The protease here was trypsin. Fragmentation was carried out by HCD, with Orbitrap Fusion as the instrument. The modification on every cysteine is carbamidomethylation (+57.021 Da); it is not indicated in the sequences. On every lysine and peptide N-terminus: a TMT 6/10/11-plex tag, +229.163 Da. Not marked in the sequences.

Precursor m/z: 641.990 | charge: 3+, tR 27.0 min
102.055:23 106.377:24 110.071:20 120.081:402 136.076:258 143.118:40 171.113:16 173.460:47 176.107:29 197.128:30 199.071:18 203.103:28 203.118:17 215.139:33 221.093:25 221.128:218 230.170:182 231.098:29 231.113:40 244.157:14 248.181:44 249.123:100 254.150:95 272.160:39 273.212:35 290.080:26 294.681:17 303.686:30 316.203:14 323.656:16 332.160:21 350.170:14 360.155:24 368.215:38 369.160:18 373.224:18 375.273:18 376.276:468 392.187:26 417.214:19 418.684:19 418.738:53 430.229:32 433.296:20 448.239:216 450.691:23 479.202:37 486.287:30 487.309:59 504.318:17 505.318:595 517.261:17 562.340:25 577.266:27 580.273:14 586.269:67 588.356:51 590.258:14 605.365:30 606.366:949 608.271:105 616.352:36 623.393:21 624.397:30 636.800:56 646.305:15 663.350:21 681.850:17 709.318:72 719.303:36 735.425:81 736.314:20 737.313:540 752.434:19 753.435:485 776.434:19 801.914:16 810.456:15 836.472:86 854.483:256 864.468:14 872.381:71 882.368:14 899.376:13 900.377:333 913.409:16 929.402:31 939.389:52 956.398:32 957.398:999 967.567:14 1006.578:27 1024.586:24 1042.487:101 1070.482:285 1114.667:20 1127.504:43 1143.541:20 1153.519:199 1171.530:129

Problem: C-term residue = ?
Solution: K, that is, lysine.

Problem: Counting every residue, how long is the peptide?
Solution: Its length is 11 residues.

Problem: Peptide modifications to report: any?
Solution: Yes, record dioxidation on W1.

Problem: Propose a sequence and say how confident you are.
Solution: W[+31.9898]CEYGLTFTEK
Estimated probability: 0.90

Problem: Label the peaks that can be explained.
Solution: 102.055 imm. E; 120.081 imm. F; 136.076 imm. Y; 143.118 int GL-CO; 171.113 int GL; 197.128 int LT-H2O; 203.103 int TE-CO; 215.139 int LT; 221.093 int YG; 221.128 int TF-CO; 230.170 intact tag; 231.098 int TE; 231.113 int TF-H2O; 244.157 y2-H2O++; 249.123 int TF; 254.150 int GLT-H2O; 272.160 int GLT; 290.080 int CE; 294.681 y3-H2O++; 303.686 y3++; 332.160 int TFT-H2O; 350.170 int TFT; 368.215 y4-H2O++; 376.276 y1+; 418.738 y5-H2O++; 448.239 b1+; 487.309 y2-H2O+; 505.318 y2+; 580.273 a2+; 588.356 y3-H2O+; 590.258 b2-H2O+; 606.366 y3+; 608.271 b2+; 709.318 a3+; 719.303 b3-H2O+; 735.425 y4-H2O+; 737.313 b3+; 753.435 y4+; 836.472 y5-H2O+; 854.483 y5+; 872.381 a4+; 882.368 b4-H2O+; 900.377 b4+; 929.402 a5+; 939.389 b5-H2O+; 957.398 b5+; 967.567 y6+; 1006.578 y7-H2O+; 1024.586 y7+; 1042.487 a6+; 1070.482 b6+; 1143.541 a7+; 1153.519 b7-H2O+; 1171.530 b7+

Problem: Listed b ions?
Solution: b1, b2, b3, b4, b5, b6 and b7.